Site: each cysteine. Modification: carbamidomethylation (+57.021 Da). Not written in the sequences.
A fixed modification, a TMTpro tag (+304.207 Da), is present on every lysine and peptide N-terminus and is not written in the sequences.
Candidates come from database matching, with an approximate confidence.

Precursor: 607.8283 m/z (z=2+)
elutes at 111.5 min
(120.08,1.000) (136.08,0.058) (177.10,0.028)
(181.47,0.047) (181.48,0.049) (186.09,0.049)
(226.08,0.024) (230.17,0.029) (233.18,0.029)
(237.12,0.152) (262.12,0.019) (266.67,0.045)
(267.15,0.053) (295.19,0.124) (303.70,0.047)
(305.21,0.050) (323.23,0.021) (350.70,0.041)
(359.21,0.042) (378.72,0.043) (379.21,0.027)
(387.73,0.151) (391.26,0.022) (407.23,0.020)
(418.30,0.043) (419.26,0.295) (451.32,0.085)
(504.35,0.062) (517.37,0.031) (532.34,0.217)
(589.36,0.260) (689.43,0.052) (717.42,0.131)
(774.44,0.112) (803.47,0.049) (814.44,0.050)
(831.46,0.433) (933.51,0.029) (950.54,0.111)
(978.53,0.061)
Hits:
#1 NLGQGGFFA | 99%
PTMs: only the fixed ones
Molecular formula: C50[13C]7H84N12[15N]2O15
Calculated monoisotopic mass: 1213.6416 Da
Mass error: +0.4 ppm
Share of listed intensity explained: 75%
Protein match: Auxilin (Dnajc6, Q80TZ3)
Position in protein: 444-452
Measured neutral mass: 1213.642 Da
Peptide ends: one end was not made by the enzyme
Peak assignments:
(120.08,1.000)[immonium F] (136.08,0.058)[unassigned] (177.10,0.028)[unassigned]
(181.47,0.047)[unassigned] (181.48,0.049)[unassigned] (186.09,0.049)[internal GQ]
(226.08,0.024)[unassigned] (230.17,0.029)[unassigned] (233.18,0.029)[unassigned]
(237.12,0.152)[y_2] (262.12,0.019)[internal GGF] (266.67,0.045)[unassigned]
(267.15,0.053)[unassigned] (295.19,0.124)[unassigned] (303.70,0.047)[unassigned]
(305.21,0.050)[intact tag] (323.23,0.021)[unassigned] (350.70,0.041)[unassigned]
(359.21,0.042)[unassigned] (378.72,0.043)[unassigned] (379.21,0.027)[unassigned]
(387.73,0.151)[unassigned] (391.26,0.022)[a_1] (407.23,0.020)[unassigned]
(418.30,0.043)[unassigned] (419.26,0.295)[b_1] (451.32,0.085)[unassigned]
(504.35,0.062)[a_2] (517.37,0.031)[unassigned] (532.34,0.217)[b_2]
(589.36,0.260)[b_3] (689.43,0.052)[a_4] (717.42,0.131)[b_4]
(774.44,0.112)[b_5] (803.47,0.049)[a_6] (814.44,0.050)[b_6-NH3]
(831.46,0.433)[b_6] (933.51,0.029)[unassigned] (950.54,0.111)[a_7]
(978.53,0.061)[b_7]

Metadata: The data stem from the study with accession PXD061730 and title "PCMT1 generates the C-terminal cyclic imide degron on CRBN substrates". Organisms in this study: Homo sapiens and Mus musculus. The study tests whether the enzyme PCMT1 forms the C-terminal cyclic imide degron recognised by cereblon (CRBN), and how PCMT1 and CRBN regulate substrates such as GLUL and PPA1. The deposited runs are high-pH fractions of one TMT-multiplexed proteome of hippocampus from wild-type and Crbn knockout mice, with 4 mice per genotype. Digested with trypsin. Recorded with HCD fragmentation (instrument: Orbitrap Eclipse).